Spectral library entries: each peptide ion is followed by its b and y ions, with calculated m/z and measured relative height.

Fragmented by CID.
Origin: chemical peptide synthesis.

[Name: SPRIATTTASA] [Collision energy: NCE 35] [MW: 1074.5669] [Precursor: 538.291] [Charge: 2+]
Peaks
177.087|15 = y2
185.092|1 = b2
248.124|5 = y3
341.193|2 = b3
349.172|4 = y4
364.208|1 = b7^2+
414.732|5 = b8^2+
446.248|1 = y9^2+
450.219|38 = y5
450.251|38 = b9^2+
454.277|3 = b4
493.767|100 = b10^2+
525.314|11 = b5
551.267|5 = y6
622.304|1 = y7
626.362|7 = b6
727.410|11 = b7
735.388|2 = y8
828.457|15 = b8
891.489|1 = y9
899.495|46 = b9
986.527|1 = b10

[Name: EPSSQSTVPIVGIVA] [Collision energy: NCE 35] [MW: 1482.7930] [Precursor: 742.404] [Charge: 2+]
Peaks
227.103|2 = b2
302.207|2 = y3
314.135|1 = b3
359.229|6 = y4
401.167|2 = b4
458.297|12 = y5
529.225|6 = b5
571.381|15 = y6
616.257|12 = b6
668.434|100 = y7
717.305|13 = b7
767.503|12 = y8
816.373|78 = b8
868.550|6 = y9
913.426|5 = b9
955.582|14 = y10
1026.510|15 = b10
1083.641|4 = y11
1125.579|22 = b11
1170.673|2 = y12
1182.600|30 = b12
1295.684|22 = b13
1354.758|1 = y14

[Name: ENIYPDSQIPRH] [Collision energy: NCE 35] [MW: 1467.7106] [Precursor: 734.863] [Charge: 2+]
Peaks
244.093|5 = b2
312.178|1 = y2
357.177|13 = b3
409.231|27 = y3
426.720|1 = y7^2+
475.246|12 = y8^2+
520.240|7 = b4
522.315|5 = y4
556.778|13 = y9^2+
613.320|4 = y10^2+
617.293|1 = b5
650.373|2 = y5
670.341|5 = y11^2+
732.320|1 = b6
737.405|1 = y6
819.352|1 = b7
852.432|2 = y7
947.411|2 = b8
949.485|100 = y8
1060.495|15 = b9
1112.548|17 = y9
1157.547|1 = b10
1225.632|2 = y10
1313.648|2 = b11

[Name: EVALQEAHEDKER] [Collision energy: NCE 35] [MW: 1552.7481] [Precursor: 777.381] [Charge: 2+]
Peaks
229.118|2 = b2
300.155|10 = b3
304.162|7 = y2
407.196|1 = y6^2+
413.239|4 = b4
432.257|62 = y3
439.722|1 = b8^2+
442.715|6 = y7^2+
504.243|1 = b9^2+
507.236|3 = y8^2+
541.298|3 = b5
547.283|28 = y4
571.265|13 = y9^2+
627.807|48 = y10^2+
663.326|100 = y11^2+
670.341|6 = b6
676.326|37 = y5
690.326|2 = b12^2+
712.860|27 = y12^2+
741.378|7 = b7
813.385|69 = y6
878.437|15 = b8
884.422|75 = y7
1007.479|20 = b9
1013.465|78 = y8
1122.506|51 = b10
1141.523|47 = y9
1250.601|8 = b11
1254.607|9 = y10
1325.644|8 = y11
1379.644|6 = b12

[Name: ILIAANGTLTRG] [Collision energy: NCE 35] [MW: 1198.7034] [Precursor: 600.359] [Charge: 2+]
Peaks
227.175|44 = b2
232.140|12 = y2
333.188|27 = y3
340.259|29 = b3
395.214|2 = y8^2+
411.297|21 = b4
430.733|2 = y9^2+
446.272|26 = y4
482.334|31 = b5
487.275|100 = y10^2+
543.817|15 = y11^2+
547.320|22 = y5
562.843|74 = b11^2+
604.341|2 = y6
653.398|12 = b7
718.384|76 = y7
754.446|10 = b8
789.421|77 = y8
860.458|98 = y9
867.530|15 = b9
968.578|10 = b10
973.543|83 = y10
1086.627|2 = y11

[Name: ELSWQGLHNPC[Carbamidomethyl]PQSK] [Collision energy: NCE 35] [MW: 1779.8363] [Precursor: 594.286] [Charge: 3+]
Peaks
230.132|1 = y4^2+
234.145|3 = y2
243.134|2 = b2
310.147|1 = y5^2+
330.166|1 = b3
358.673|17 = y6^2+
362.203|1 = y3
415.695|3 = y7^2+
459.256|13 = y4
476.238|1 = b8^2+
484.224|26 = y8^2+
533.259|2 = b9^2+
540.766|11 = y9^2+
569.277|100 = y10^2+
619.287|1 = y5
633.306|52 = y11^2+
644.304|2 = b5
661.801|1 = b11^2+
701.325|1 = b6
710.327|1 = b12^2+
716.340|5 = y6
726.346|15 = y12^2+
769.862|43 = y13^2+
774.357|4 = b13^2+
814.409|1 = b7
826.404|2 = y14^2+
830.383|2 = y7
951.468|1 = b8
967.441|1 = y8
1065.511|1 = b9
1162.564|1 = b10

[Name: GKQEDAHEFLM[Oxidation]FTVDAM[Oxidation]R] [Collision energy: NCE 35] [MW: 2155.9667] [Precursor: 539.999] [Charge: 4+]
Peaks
175.119|3 = y1
186.124|4 = b2
197.099|1 = y3^2+
222.116|1 = b4^2+
254.613|4 = y4^2+
256.121|1 = b7^3+
299.135|1 = b8^3+
304.147|9 = y5^2+
314.182|1 = b3
315.148|1 = b6^2+
322.154|3 = y2
348.158|1 = b9^3+
354.671|4 = y6^2+
383.678|4 = b7^2+
393.191|13 = y3
428.205|7 = y7^2+
434.864|26 = b11^3+
443.225|3 = b4
448.199|6 = b8^2+
483.887|6 = b12^3+
501.723|5 = y8^2+
508.218|100 = y4
510.236|11 = y12^3+
517.570|66 = b13^3+
521.733|25 = b9^2+
533.915|19 = y13^3+
550.592|10 = b14^3+
558.252|31 = b5
558.265|31 = y9^2+
572.257|2 = y14^3+
578.275|10 = b10^2+
607.287|60 = y5
612.614|5 = b16^3+
615.271|2 = y15^3+
629.289|3 = b6
631.799|4 = y10^2+
651.793|73 = b11^2+
657.957|7 = y16^3+
696.320|12 = y11^2+
700.656|6 = y17^3+
708.334|12 = y6
725.327|29 = b12^2+
775.851|28 = b13^2+
800.368|2 = y13^2+
825.385|4 = b14^2+
855.403|6 = y7
882.898|1 = b15^2+
895.390|1 = b8
918.417|1 = b16^2+
922.403|1 = y15^2+
986.432|1 = y16^2+
991.935|1 = b17^2+
1002.438|1 = y8
1155.543|1 = b10

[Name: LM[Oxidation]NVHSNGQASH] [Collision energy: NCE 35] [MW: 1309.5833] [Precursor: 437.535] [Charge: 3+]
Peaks
156.077|17 = y1
221.606|1 = y4^2+
243.109|5 = y2
250.117|1 = y5^2+
261.127|5 = b2
306.152|12 = b5^2+
307.138|1 = y6^2+
314.146|5 = y3
349.668|9 = b6^2+
350.654|9 = y7^2+
375.170|6 = b3
406.690|7 = b7^2+
419.184|32 = y8^2+
442.204|1 = y4
468.718|6 = y9^2+
474.238|9 = b4
499.226|19 = y5
499.230|19 = b9^2+
525.739|100 = y10^2+
534.748|4 = b10^2+
578.264|6 = b11^2+
599.257|67 = y11^2+
611.297|6 = b5
613.269|3 = y6
700.301|9 = y7
812.372|1 = b7
837.360|1 = y8
869.393|1 = b8

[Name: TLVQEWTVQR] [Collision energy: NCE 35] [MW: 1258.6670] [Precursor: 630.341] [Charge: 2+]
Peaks
215.139|22 = b2
303.178|19 = y2
314.207|17 = b3
345.190|1 = y5^2+
402.246|28 = y3
409.711|1 = y6^2+
442.266|10 = b4
473.741|10 = y7^2+
503.294|53 = y4
523.275|100 = y8^2+
571.309|30 = b5
579.817|3 = y9^2+
689.373|65 = y5
757.388|24 = b6
818.416|66 = y6
858.436|13 = b7
946.474|83 = y7
957.504|9 = b8
1045.542|46 = y8
1085.563|11 = b9
1158.627|1 = y9

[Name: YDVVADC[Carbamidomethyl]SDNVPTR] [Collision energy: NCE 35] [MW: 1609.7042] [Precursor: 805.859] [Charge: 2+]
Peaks
276.167|1 = y2
279.098|4 = b2
373.219|82 = y3
378.166|13 = b3
472.288|11 = y4
477.234|9 = b4
532.227|1 = y9^2+
548.271|7 = b5
567.746|1 = y10^2+
586.331|5 = y5
617.280|6 = y11^2+
663.298|7 = b6
666.814|9 = y12^2+
701.358|6 = y6
724.328|1 = y13^2+
788.390|15 = y7
823.329|4 = b7
910.361|3 = b8
948.420|18 = y8
1025.388|3 = b9
1063.447|38 = y9
1134.484|54 = y10
1139.431|9 = b10
1233.553|16 = y11
1238.499|100 = b11
1332.621|1 = y12
1335.552|1 = b12
1436.600|2 = b13
1447.648|1 = y13